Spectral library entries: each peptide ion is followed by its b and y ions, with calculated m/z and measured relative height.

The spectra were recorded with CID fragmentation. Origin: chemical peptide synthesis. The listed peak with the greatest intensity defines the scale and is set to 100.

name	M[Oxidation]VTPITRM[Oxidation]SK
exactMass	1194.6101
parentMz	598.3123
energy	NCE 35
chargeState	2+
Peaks
	234.145(3) "y2"
	247.111(41) "b2"
	348.159(32) "b3"
	376.210(1) "y6++"
	381.180(5) "y3"
	424.737(23) "y7++"
	445.212(3) "b4"
	475.260(47) "y8++"
	481.744(3) "b8++"
	524.795(9) "y9++"
	525.260(9) "b9++"
	537.281(7) "y4"
	558.296(18) "b5"
	638.329(14) "y5"
	659.343(4) "b6"
	751.413(5) "y6"
	815.444(4) "b7"
	848.466(100) "y7"
	949.514(31) "y8"
	962.480(3) "b8"
	1048.582(4) "y9"
	1049.512(11) "b9"
//

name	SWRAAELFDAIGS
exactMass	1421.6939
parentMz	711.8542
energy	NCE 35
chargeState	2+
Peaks
	274.119(1) "b2"
	276.155(2) "y3"
	347.193(1) "y4"
	351.172(1) "b6++"
	407.714(1) "b7++"
	430.220(4) "b3"
	462.219(6) "y5"
	481.248(1) "b8++"
	501.257(3) "b4"
	538.762(5) "b9++"
	572.294(13) "b5"
	574.280(69) "b10++"
	609.288(10) "y6"
	630.822(100) "b11++"
	659.333(23) "b12++"
	668.338(1) "y12++"
	701.337(4) "b6"
	722.372(3) "y7"
	814.421(15) "b7"
	851.415(3) "y8"
	922.452(1) "y9"
	961.489(28) "b8"
	993.489(2) "y10"
	1076.516(8) "b9"
	1147.553(39) "b10"
	1149.590(3) "y11"
	1260.637(10) "b11"
	1317.659(1) "b12"
//

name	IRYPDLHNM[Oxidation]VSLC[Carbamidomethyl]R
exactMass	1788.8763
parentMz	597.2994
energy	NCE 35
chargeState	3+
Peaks
	175.119(1) "y1"
	217.132(1) "b3++"
	224.620(1) "y3++"
	265.658(1) "b4++"
	268.136(1) "y4++"
	270.192(2) "b2"
	317.671(1) "y5++"
	323.171(1) "b5++"
	335.150(2) "y2"
	391.188(1) "y6++"
	433.256(1) "b3"
	448.210(10) "y7++"
	448.234(10) "y3"
	448.243(10) "b7++"
	505.264(13) "b8++"
	516.739(9) "y8++"
	530.309(3) "b4"
	535.266(11) "y4"
	573.281(85) "y9++"
	578.782(9) "b9++"
	628.316(4) "b10++"
	630.795(1) "y10++"
	634.334(9) "y5"
	645.336(100) "b5"
	671.832(2) "b11++"
	679.321(2) "y11++"
	728.374(1) "b12++"
	758.420(9) "b6"
	760.853(3) "y12++"
	781.370(7) "y6"
	808.390(2) "b13++"
	838.903(1) "y13++"
	895.412(22) "y7"
	895.478(22) "b7"
	1009.521(1) "b8"
	1032.471(1) "y8"
//

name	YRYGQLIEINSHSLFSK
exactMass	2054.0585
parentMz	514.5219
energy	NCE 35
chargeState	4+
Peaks
	147.113(1) "y1"
	191.110(1) "y3++"
	234.145(1) "y2"
	240.134(1) "y6+++"
	242.121(1) "b3++"
	269.145(1) "y7+++"
	307.159(1) "y8+++"
	320.172(4) "b2"
	334.661(12) "b5++"
	381.213(2) "y3"
	387.868(2) "y10+++"
	391.203(33) "b6++"
	403.214(3) "y7++"
	425.563(27) "y11+++"
	447.745(31) "b7++"
	460.235(6) "y8++"
	463.258(16) "y12+++"
	483.235(2) "b3"
	492.253(1) "b12+++"
	494.297(2) "y4"
	505.944(20) "y13+++"
	521.263(1) "b13+++"
	540.257(2) "b4"
	568.809(2) "b9++"
	581.299(100) "y10++"
	581.329(100) "y5"
	607.981(3) "b15+++"
	625.830(1) "b10++"
	631.339(2) "y16+++"
	637.841(53) "y11++"
	668.315(11) "b5"
	669.346(7) "b11++"
	694.383(32) "y12++"
	718.388(1) "y6"
	758.412(1) "y13++"
	781.392(24) "b13++"
	781.399(24) "b6"
	805.420(1) "y7"
	837.934(1) "b14++"
	868.454(1) "y15++"
	894.483(1) "b7"
	911.468(1) "b15++"
	919.463(1) "y8"
	1023.526(1) "b8"
	1032.547(1) "y9"
//

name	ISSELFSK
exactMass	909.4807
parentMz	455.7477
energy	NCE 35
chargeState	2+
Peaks
	147.113(1) "y1"
	201.123(27) "b2"
	234.145(4) "y2"
	247.652(1) "y4++"
	288.155(1) "b3"
	312.174(1) "y5++"
	355.690(3) "y6++"
	381.213(7) "y3"
	399.206(2) "y7++"
	417.198(2) "b4"
	494.297(7) "y4"
	530.282(2) "b5"
	623.340(6) "y5"
	677.350(2) "b6"
	710.372(100) "y6"
	764.383(1) "b7"
	797.404(42) "y7"
//